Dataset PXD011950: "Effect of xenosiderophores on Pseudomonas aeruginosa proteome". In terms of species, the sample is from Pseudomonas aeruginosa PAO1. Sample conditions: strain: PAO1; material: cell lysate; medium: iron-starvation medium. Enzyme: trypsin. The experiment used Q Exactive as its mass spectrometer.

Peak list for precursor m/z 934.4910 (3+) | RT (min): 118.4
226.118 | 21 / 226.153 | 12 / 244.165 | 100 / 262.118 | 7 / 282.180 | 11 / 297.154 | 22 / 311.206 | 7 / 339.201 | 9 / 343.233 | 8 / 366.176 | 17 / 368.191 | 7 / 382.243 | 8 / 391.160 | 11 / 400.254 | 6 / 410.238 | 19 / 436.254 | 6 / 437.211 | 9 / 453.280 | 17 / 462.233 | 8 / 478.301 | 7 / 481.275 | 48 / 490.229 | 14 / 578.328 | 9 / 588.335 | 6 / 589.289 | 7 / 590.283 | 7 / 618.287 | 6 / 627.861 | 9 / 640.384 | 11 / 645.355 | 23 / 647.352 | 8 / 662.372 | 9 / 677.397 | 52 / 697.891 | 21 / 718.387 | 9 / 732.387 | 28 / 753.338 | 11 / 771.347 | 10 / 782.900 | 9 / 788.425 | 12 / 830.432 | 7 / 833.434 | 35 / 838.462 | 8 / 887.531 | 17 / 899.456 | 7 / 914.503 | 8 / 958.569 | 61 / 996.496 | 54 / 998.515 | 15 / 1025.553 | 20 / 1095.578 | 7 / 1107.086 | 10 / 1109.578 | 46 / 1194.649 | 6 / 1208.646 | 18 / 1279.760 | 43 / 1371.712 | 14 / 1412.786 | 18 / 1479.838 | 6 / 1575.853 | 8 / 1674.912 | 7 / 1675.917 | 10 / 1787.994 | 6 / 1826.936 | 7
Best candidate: GGFEVVYPSVSAEAEPPVAVVDKVVEK
Certainty: fairly high, 90%
PTMs: none | Theoretical neutral mass: 2800.4535 Da | Explained intensity: 12% | Bond coverage: 7 of 26 | Order not fixed by the main ion series: G1-F3, P8-E13, A14-E15, P16-K27
Peaks accounted for: b3 262.118 | b4 391.160 | a5 462.233 | b5 490.229 | y12++ 640.384 | y20++ 1025.553 | y21++ 1107.086 | y12 1279.760 | y14 1479.838